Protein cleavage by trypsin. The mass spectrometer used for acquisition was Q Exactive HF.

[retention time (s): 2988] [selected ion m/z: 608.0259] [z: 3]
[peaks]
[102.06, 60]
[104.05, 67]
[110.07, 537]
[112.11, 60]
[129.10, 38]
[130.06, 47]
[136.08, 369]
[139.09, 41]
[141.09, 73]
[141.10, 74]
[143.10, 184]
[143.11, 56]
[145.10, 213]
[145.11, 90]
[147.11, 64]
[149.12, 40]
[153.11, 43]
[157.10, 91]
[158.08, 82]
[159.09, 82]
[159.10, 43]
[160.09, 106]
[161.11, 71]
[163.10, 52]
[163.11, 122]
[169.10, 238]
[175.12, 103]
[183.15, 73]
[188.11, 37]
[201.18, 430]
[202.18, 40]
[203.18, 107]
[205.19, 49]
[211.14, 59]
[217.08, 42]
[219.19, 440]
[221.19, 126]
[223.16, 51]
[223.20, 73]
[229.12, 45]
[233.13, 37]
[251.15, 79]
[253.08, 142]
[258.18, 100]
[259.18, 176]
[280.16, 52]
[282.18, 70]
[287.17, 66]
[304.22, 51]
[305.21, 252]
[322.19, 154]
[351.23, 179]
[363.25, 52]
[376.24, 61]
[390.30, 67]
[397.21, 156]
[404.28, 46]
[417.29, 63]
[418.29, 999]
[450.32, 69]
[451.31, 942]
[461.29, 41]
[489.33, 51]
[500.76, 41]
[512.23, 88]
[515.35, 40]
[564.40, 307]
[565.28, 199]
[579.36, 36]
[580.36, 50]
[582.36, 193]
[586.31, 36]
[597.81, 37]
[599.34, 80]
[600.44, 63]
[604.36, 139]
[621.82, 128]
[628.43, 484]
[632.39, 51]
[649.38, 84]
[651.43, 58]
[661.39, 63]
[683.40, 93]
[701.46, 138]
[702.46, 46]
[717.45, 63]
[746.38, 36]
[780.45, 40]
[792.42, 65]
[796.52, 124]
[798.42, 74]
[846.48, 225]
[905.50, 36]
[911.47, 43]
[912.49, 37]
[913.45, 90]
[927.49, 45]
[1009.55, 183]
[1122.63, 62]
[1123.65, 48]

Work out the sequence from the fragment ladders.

The neutral mass of the precursor (m/z 608.0259, 3+) is 1821.056 Da.

y ions read from the C-terminal end; the starting point is water plus a proton (19.018):
y1 451.31: +432.29 = K(+304.21)
y2 582.36: +131.05 = M
y3 683.40: +101.04 = T
y4 798.42: +115.02 = D
y5 913.45: +115.03 = D
End of the y ladder to MH+: 908.61 = an unresolved gap

b series from the N-terminal end, starting value H+ (1.007):
b1 418.29: +417.28 = L/I with the terminal +304.21
b2 515.35: +97.06 = P
b3 628.43: +113.08 = L/I
b5 796.52: +168.09 = a mass that would fit A + P

The complement of y 913.45 lies 113.10 from b 796.52: L/I

Together the steps give [iTRAQ8plex]-LPL<168.09>LDDTMK[iTRAQ8plex], with each open stretch written as its mass. L = Leu or Ile.

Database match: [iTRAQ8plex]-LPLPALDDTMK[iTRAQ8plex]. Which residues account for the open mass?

PA accounts for the 168.09 gap (calc. 168.090).
The whole peptide comes to 1821.053 Da, against 1821.056 measured.

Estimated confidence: 99%
Assigned peaks:
m/z 451.31: y(1)
m/z 582.36: y(2)
m/z 683.40: y(3)
m/z 798.42: y(4)
m/z 913.45: y(5)
m/z 597.81: y(8) 2+
m/z 418.29: b(1)
m/z 515.35: b(2)
m/z 628.43: b(3)
m/z 796.52: b(5)
m/z 390.30: a(1)
m/z 600.44: a(3)
m/z 282.18: internal LPA
m/z 397.21: internal PALD
m/z 512.23: internal PALDD
m/z 104.05: immonium M
m/z 305.21: cleaved tag